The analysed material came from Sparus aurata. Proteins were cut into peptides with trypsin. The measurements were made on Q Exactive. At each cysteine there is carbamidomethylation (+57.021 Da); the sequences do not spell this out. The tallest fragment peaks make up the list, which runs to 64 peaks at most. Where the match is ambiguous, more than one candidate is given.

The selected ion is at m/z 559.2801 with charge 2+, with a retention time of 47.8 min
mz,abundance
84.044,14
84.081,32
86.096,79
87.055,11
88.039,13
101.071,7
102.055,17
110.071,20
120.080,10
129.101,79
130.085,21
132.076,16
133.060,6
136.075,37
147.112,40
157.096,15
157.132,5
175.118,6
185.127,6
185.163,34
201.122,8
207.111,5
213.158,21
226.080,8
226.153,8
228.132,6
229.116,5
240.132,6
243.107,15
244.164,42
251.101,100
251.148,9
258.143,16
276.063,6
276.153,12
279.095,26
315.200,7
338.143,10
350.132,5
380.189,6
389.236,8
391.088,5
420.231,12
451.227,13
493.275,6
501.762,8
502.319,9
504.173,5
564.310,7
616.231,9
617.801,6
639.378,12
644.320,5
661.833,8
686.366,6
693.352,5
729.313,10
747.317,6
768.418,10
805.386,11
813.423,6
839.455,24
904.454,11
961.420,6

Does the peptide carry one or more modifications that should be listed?
No, none.

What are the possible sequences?
DYAEHLIEK
Conf.: almost certain, 99%
Also possible: n/a

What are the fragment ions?
a2 251.10, L/I immonium 86.10, y1-H2O 129.10, y1 147.11, Y immonium 136.08, K-NH3 immonium 84.08, b2 279.10, y7 839.46, y1-NH3 130.09, H immonium 110.07, E immonium 102.06, y2-H2O 258.14, E-H2O immonium 84.04, int(AEHL) 451.23, a1 88.04, y2 276.15, y5 639.38, y7^2 420.23, int(AEH) 338.14, b6 729.31, y6 768.42, y4 502.32, b5 616.23, int(HL) 251.15, y8^2 501.76, y3 389.24, int(EHLI) 493.28, int(EHL) 380.19, b3 350.13

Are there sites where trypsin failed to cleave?
Zero.

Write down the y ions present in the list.
y1, y2, y3, y4, y5, y6, y7 and y8.